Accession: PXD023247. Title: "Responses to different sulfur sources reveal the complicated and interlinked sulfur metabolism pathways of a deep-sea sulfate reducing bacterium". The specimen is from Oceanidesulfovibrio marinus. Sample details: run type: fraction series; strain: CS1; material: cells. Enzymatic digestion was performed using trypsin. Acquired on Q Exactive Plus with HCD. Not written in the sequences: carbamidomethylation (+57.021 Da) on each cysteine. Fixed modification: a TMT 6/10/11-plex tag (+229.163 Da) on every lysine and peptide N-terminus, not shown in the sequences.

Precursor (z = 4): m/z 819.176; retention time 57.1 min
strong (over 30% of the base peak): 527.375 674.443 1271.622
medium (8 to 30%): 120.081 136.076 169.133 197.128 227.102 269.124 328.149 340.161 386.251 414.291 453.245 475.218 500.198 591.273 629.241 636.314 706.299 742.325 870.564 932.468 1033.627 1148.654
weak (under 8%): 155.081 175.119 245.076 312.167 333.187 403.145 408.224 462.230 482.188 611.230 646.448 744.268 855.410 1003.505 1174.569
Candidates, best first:
1. ALLFPVYDPETGDELLPGNAIIDEESAR - 99%
Modified residues: only the fixed ones
Formula: C144[13C]4H230N33[15N]O49
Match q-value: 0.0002
Protein's organism: Oceanidesulfovibrio marinus
Neutral mass: 3272.675 Da
Order not fixed by the main ion series: A1-L2, P5-V6, P9-L16, G18-N19, S26-A27
Annotation: 120.081: immonium F, 136.076: immonium Y, 155.081: PG internal, 169.133: PV-CO internal, 175.119: y1, 197.128: PV internal, 227.102: PE internal, 245.076: DE internal, 269.124: PGN internal, 328.149: PET internal, 333.187: y3, 340.161: PGNA internal, 403.145: ETGD internal, 414.291: b2, 453.245: PGNAI internal, 462.230: y4, 475.218: PVYD internal, 500.198: PETGD internal, 527.375: b3, 591.273: y5, 629.241: PETGDE internal, 636.314: y12++, 646.448: a4, 674.443: b4, 706.299: y6, 870.564: b6, 932.468: y8, 1003.505: y9, 1033.627: b7, 1148.654: b8, 1174.569: y11, 1271.622: y12